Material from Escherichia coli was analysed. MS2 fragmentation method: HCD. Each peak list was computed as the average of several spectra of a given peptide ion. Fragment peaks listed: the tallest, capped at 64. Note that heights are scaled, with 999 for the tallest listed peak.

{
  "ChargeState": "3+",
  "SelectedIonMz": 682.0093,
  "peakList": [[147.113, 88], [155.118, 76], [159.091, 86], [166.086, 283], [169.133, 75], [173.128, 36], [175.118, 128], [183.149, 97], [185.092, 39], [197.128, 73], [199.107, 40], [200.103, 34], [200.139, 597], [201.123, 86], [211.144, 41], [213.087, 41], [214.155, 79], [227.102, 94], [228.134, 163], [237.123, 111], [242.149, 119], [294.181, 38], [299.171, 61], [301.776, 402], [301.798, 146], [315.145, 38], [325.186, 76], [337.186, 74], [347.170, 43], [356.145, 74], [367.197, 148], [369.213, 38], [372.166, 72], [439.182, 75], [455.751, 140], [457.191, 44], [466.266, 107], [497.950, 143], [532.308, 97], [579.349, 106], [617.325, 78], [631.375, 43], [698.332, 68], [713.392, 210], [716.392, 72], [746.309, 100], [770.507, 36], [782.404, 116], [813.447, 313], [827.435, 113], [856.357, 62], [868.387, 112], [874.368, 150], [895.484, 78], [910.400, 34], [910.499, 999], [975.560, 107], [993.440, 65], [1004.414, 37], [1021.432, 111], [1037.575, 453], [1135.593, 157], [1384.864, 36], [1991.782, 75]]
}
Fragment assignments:
175.118 → y1
294.181 → internal-PPV
455.751 → y8++
617.325 → y5
716.392 → y6
746.309 → b8
813.447 → y7
856.357 → b10-H2O
874.368 → b10
910.499 → y8
993.440 → a11
1004.414 → b11-NH3
1021.432 → b11
Proposed peptide: PNGSGGFEAGFIPPVEAIER
Est. probability: 90%
Other contenders: none in contention
Calculated monoisotopic mass: 2043.0062 Da
Residues whose order the peaks leave open: P1-E8, A9-G10, E16-E19